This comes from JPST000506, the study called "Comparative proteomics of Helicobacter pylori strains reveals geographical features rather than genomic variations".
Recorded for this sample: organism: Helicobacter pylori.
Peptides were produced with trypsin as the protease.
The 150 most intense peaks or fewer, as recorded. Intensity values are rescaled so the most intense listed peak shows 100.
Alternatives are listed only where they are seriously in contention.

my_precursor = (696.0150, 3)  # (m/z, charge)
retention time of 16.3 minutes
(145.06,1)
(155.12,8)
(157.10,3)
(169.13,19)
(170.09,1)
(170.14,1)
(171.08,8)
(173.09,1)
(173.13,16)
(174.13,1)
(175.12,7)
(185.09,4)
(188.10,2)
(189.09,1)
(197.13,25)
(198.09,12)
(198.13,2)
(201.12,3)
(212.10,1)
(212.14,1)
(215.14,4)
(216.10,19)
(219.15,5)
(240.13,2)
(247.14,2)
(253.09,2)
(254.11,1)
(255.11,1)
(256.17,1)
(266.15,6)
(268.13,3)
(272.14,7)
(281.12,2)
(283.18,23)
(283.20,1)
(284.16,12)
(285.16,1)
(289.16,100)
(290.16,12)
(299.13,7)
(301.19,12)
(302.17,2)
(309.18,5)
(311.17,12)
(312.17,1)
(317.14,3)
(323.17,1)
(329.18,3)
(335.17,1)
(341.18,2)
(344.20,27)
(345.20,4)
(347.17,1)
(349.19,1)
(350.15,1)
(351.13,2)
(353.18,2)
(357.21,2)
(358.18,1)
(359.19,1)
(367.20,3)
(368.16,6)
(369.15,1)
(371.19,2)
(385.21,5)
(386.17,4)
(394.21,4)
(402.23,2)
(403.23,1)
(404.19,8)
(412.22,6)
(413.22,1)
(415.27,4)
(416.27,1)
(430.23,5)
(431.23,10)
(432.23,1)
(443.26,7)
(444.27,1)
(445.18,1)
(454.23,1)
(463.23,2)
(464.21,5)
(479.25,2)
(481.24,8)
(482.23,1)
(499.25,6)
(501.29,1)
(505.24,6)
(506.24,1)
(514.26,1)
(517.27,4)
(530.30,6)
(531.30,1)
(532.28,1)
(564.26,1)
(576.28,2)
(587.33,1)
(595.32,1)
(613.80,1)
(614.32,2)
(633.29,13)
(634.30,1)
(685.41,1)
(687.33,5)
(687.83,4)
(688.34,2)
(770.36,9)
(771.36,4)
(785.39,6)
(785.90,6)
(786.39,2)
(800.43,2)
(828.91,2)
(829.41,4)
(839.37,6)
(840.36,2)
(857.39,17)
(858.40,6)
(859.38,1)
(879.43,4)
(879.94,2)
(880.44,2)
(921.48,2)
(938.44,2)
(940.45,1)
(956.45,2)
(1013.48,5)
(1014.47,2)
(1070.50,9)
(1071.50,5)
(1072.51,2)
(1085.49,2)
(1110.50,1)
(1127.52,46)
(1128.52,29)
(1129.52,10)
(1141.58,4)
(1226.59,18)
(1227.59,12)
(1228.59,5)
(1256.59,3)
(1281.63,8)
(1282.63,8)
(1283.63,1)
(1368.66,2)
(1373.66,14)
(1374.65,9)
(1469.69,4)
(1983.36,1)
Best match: AGSITSPVFVGGGVSHGATN[+0.9840]NR - 99%
Mods: deamidation on N20; Molecular formula: C88H140N28O31; Calculated monoisotopic mass: 2085.0239 Da; Intensity explained: 76%; Backbone bonds with an ion: 19 of 21; Protein: Large ribosomal subunit protein uL4 (rplD, P56032); Position in protein: 73-94; Taxon: Helicobacter pylori; Precursor neutral mass: 2085.023 Da
Fragment ions: internal GS (145.06), internal VG (157.10), internal PV-CO (169.13), internal PV-CO isotope (170.14), internal TS-H2O (171.08), internal AT (173.09), internal SI-CO (173.13), internal SI-CO isotope (174.13), y1+ (175.12), internal SP (185.09), a3+ (188.10), internal TS (189.09), internal PV (197.13), b3-H2O+ (198.09), internal PV isotope (198.13), internal SI (201.12), internal IT (215.14), b3+ (216.10), internal VF-CO (219.15), internal VF (247.14), y2-NH3+ (272.14), y2+ (289.16), y2+ isotope (290.16), a4+ (301.19), internal SIT (302.17), b4-H2O+ (311.17), b4-H2O+ isotope (312.17), y6++ (317.14), b4+ (329.18), internal PVF (344.20), internal PVF isotope (345.20), internal GSIT (359.19), internal TSPV (385.21), a5+ (402.23), internal VFVG (403.23), y3+ (404.19), b5-H2O+ (412.22), b5-H2O+ isotope (413.22), b5+ (430.23), internal SPVF (431.23), internal SPVF isotope (432.23), internal PVFV (443.26), internal PVFV isotope (444.27), b6-H2O+ (499.25), y4+ (505.24), y4+ isotope (506.24), b6+ (517.27), y12++ (564.26), y5+ (576.28), y13++ (613.80), b7+ (614.32), y6+ (633.29), y14++ (687.33), y14++ isotope (687.83), y14++ 2nd isotope (688.34), y7+ (770.36), y7+ isotope (771.36), y16++ (785.39), y17++ (828.91), y17++ isotope (829.41), y8-H2O+ (839.37), y8-NH3+ (840.36), y8+ (857.39), y8+ isotope (858.40), y18++ (879.43), y9-H2O+ (938.44), y9+ (956.45), y10+ (1013.48), y11+ (1070.50), y11+ isotope (1071.50), y11+ 2nd isotope (1072.51), y12-NH3+ (1110.50), y12+ (1127.52), y12+ isotope (1128.52), y12+ 2nd isotope (1129.52), y13+ (1226.59), y13+ isotope (1227.59), y13+ 2nd isotope (1228.59), y14+ (1373.66), y14+ isotope (1374.65)